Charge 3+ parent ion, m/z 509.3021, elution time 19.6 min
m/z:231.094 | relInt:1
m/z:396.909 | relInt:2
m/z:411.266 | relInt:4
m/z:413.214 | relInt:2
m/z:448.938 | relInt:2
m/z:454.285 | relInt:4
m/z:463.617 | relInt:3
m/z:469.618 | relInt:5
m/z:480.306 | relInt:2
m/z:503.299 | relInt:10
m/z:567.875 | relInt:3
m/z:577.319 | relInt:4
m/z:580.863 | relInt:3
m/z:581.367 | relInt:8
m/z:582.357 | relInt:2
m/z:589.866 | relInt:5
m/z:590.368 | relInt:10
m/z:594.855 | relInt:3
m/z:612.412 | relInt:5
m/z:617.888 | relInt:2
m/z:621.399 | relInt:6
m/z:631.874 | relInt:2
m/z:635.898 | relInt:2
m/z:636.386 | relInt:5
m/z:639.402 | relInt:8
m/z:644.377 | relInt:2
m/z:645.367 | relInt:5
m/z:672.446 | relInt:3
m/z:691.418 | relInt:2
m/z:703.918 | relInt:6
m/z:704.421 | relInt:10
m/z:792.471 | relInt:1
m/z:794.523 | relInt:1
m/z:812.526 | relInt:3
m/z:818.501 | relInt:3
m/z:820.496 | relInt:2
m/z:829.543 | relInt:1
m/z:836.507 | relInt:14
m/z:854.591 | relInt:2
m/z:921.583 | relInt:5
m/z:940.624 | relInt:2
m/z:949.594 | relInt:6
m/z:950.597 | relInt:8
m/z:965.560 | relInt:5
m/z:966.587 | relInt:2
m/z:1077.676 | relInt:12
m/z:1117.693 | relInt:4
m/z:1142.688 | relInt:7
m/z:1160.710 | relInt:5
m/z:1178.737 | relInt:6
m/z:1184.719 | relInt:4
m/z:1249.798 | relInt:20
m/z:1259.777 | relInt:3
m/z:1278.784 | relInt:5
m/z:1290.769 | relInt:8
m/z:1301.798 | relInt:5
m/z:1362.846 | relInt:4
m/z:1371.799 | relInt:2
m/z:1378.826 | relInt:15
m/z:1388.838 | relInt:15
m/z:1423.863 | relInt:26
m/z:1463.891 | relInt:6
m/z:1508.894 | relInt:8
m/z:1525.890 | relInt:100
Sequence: HSKRTLLIKTVET
Certainty: 0.99
Modified residues: none
Formula: C67H120N20O20
Precursor error: -9.4 ppm
Share of listed intensity explained: 51%
From protein: Vimentin (VIM, P08670)
Order not shown by the fragments: K3-L7
Marked peaks: 1525.890 -> p; 1388.838 -> y12; 836.507 -> b7; 1077.676 -> b9; 503.299 -> p-H2O³⁺; 581.367 -> b10-NH3²⁺; 639.402 -> b11²⁺; 949.594 -> b8; 1178.737 -> b10; 703.918 -> b12²⁺; 921.583 -> a8; 589.866 -> b10²⁺; 1301.798 -> y11; 1160.710 -> b10-H2O; 577.319 -> y5; 463.617 -> y12³⁺; 1259.777 -> b11-H2O; 580.863 -> b10-H2O²⁺; 818.501 -> b7-H2O; 1371.799 -> y12-NH3; 231.094 -> y2-H2O

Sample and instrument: The biological source of the sample is Homo sapiens. The samples were not digested with a protease. The experiment used Bruker Daltonics timsTOF series as its mass spectrometer.